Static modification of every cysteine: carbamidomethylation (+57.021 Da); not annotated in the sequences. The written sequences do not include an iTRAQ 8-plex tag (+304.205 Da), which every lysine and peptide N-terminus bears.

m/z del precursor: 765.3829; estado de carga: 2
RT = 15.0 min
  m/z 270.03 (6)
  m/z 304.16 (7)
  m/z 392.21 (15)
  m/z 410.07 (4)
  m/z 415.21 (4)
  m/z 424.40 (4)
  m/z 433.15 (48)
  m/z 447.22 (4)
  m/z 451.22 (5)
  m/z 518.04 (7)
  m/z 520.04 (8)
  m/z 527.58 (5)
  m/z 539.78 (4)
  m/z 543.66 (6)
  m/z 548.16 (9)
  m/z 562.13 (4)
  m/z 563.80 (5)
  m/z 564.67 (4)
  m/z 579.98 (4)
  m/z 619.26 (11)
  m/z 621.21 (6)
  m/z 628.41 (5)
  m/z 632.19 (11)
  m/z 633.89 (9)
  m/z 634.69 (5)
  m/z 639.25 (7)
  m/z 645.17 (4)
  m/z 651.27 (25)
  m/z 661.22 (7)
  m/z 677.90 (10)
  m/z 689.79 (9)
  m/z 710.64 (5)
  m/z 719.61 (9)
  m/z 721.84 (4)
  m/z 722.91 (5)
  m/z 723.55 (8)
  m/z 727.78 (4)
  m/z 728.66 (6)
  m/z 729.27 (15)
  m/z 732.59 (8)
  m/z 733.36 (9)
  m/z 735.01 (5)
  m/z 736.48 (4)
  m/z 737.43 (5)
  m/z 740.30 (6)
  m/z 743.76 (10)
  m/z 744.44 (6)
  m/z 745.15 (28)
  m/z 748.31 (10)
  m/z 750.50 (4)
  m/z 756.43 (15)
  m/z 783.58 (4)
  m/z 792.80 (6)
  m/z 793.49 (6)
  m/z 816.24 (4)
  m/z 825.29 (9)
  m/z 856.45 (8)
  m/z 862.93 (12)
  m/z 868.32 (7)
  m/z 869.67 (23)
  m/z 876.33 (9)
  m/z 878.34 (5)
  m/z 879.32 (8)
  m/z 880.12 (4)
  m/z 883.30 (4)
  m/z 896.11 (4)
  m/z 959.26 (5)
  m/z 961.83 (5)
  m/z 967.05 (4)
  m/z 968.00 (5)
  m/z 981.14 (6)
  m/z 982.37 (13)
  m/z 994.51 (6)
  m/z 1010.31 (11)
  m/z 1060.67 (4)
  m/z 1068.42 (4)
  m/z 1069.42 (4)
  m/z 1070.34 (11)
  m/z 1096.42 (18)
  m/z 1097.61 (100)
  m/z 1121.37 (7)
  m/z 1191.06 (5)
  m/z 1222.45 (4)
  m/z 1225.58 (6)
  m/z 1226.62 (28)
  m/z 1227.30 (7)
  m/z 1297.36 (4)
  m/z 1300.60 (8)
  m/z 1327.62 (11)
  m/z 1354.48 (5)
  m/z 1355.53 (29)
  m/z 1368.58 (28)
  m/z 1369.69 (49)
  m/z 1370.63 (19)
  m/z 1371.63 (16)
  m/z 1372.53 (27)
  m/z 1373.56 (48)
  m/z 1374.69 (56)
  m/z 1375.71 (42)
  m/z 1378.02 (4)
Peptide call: SQMFALDEER (99%)
PTMs: only the fixed ones | Chemical formula: C58[13C]7H104N17[15N]O22S | Backbone bonds with an ion: 8 of 9 | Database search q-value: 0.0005 | Neutral mass: 1528.751 Da
Matched peaks:
y2 304.16
b1 392.21
y3-H2O 415.21
y3 433.15
b2 520.04
y4 548.16
b3 651.27
y5 661.22
p-H2O 2+ 756.43
y7 879.32
b6 982.37
y8 1010.31
b7 1097.61
y9-NH3 1121.37
b8 1226.62
a9 1327.62
b9 1355.53

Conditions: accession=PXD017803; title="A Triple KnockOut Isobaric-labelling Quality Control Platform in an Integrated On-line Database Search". In terms of species, the sample is from Saccharomyces cerevisiae. The peptides result from digestion with trypsin. Tandem mass spectra were obtained by CID. MS2 resolution: low (0.5 m/z tolerance).